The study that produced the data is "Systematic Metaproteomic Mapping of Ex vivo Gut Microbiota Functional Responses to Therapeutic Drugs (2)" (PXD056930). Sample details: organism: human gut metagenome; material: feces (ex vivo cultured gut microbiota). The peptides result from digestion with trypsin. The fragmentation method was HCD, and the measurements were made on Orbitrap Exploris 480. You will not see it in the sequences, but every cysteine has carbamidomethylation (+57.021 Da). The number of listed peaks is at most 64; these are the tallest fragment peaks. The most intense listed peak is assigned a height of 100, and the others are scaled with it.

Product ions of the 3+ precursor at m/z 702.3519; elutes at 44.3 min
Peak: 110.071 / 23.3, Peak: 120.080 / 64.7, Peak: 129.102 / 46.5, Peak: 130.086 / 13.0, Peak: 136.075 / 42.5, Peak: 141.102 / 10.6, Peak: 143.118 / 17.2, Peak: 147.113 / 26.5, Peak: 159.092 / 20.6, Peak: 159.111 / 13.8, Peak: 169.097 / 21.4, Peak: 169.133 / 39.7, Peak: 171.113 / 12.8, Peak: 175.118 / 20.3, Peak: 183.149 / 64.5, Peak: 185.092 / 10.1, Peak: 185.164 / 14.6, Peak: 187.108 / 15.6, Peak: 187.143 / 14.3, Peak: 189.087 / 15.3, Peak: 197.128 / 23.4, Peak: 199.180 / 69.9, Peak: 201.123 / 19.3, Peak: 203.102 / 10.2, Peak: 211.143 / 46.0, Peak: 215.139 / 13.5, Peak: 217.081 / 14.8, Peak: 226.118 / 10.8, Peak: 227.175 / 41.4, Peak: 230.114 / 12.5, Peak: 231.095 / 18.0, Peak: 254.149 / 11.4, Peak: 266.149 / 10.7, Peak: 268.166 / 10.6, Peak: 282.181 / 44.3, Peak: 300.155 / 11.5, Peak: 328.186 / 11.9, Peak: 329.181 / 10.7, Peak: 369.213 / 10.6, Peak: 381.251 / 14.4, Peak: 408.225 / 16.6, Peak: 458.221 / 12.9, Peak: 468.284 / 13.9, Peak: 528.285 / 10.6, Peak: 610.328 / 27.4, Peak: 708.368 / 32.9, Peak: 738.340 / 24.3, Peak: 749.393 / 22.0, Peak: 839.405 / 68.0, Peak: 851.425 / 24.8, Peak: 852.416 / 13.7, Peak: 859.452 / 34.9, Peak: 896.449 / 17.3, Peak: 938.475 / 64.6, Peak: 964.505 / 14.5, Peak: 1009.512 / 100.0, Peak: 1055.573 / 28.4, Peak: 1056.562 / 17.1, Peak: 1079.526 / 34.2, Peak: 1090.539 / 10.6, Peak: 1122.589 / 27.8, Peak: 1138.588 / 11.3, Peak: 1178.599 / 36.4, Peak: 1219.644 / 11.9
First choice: TQSAFSEEGLPVGAGLEDLGK
Assignment confidence: 90%
Chemical formula: C91H145N23O34
Calculated mass: 2104.0324 Da
Precursor mass error: +0.7 ppm
Precursor neutral mass: 2104.034 Da
Matched peaks:
mz,ion
120.080,imm F
129.102,y1-H2O
130.086,y1-NH3
147.113,y1
159.111,y3++
187.108,y2-NH3
230.114,b2
528.285,y11++
859.452,y9
938.475,y19++
1055.573,y11